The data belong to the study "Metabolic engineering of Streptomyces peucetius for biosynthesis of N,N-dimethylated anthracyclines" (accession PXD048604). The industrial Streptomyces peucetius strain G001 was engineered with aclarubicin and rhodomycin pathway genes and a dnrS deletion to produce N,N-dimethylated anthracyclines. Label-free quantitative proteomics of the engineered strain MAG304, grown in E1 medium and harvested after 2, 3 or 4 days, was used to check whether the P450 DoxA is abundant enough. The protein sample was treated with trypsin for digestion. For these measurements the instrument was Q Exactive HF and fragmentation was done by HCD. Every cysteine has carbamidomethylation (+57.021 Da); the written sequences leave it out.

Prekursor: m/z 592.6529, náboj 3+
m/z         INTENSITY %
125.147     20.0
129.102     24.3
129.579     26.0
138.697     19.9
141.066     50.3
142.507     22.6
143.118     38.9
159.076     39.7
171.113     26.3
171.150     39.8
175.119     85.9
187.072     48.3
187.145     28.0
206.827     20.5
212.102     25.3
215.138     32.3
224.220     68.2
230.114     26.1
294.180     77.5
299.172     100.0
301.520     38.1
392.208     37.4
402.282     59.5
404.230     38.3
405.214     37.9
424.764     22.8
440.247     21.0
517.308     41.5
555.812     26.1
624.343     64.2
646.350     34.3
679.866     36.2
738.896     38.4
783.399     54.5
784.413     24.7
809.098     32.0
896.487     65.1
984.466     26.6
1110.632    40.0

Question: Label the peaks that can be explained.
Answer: 175.119 y1, 402.282 y3, 517.308 y4, 646.350 y5, 783.399 y6, 392.208 y6^2, 896.487 y7, 1110.632 y9, 555.812 y9^2, 624.343 y10^2, 738.896 y12^2, 187.072 b2, 679.866 y11-NH3^2, 159.076 a2, 187.145 internal IT-CO, 212.102 internal TQ-H2O, 215.138 internal IT, 230.114 internal TQ

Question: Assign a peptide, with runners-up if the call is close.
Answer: {"GEITQHTLLHEDVKR": "99%"}

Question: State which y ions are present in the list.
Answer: y1, y3, y4, y5, y6, y7, y9, y10 and y12.

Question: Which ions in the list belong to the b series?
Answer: b2.

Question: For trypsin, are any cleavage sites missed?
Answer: Yes; the enzyme missed 1, after K14.